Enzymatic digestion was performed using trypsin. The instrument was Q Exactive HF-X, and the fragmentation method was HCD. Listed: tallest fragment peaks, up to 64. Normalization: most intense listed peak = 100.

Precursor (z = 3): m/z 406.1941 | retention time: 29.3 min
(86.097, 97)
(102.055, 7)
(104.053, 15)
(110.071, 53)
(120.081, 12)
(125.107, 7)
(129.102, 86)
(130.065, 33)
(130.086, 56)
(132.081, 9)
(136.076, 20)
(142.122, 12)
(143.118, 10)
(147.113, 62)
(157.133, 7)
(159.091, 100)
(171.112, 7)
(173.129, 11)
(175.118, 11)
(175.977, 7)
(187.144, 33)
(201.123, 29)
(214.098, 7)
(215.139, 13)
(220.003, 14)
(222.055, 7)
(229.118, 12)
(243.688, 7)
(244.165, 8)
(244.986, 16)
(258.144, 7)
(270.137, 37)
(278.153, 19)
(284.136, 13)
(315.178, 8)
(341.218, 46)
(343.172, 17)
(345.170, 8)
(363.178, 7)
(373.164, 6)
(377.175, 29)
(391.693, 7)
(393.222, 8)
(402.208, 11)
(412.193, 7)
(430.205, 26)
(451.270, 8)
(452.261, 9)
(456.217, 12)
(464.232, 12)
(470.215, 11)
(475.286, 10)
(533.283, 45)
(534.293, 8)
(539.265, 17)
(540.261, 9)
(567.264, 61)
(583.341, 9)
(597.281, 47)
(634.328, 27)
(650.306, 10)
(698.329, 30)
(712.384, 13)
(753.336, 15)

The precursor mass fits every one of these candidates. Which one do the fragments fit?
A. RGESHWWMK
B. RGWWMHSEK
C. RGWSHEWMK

A = RGESHWWMK.

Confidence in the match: very strong
Ions assigned: E immonium 102.06, M immonium 104.05, H immonium 110.07, y1-H2O 129.10, y1-NH3 130.09, y1 147.11, W immonium 159.09, y2 278.15, b5^2 284.14, a3 315.18, b3 343.17, b6^2 377.18, a4 402.21, b4-H2O 412.19, b4 430.21, y3 464.23, b7^2 470.22, a5 539.27, b5 567.26, y4 650.31, b6 753.34